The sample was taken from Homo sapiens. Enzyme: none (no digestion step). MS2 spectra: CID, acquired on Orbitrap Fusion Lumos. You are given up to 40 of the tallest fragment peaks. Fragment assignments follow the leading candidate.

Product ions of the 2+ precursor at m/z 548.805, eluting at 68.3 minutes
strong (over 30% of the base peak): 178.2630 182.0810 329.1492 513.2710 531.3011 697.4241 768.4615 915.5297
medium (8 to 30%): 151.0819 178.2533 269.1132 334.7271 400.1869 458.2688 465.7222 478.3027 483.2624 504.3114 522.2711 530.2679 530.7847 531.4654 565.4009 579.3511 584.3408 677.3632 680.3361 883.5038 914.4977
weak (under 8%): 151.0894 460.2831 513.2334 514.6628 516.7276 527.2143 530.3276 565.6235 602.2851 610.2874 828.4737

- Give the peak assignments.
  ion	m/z
y1 +Y	182.0810
y2 +F	329.1492
y3 +A	400.1869
y4 +L	513.2710
b5	584.3408
b6 +L	697.4241
b7 +A	768.4615
b8 +F	915.5297
b8 2+	458.2688

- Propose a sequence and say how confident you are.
  KVQDILAFY [0.99]

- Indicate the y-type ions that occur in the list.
  y1, y2, y3 and y4.

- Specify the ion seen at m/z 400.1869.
  Peak m/z 400.1869 -> y3: the last 3 residues (AFY), charge 1+.

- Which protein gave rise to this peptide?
  C-type lectin domain family 18 member A (CLEC18A, A5D8T8), residues 341 to 349; the same sequence is also encoded elsewhere (other genes: 2).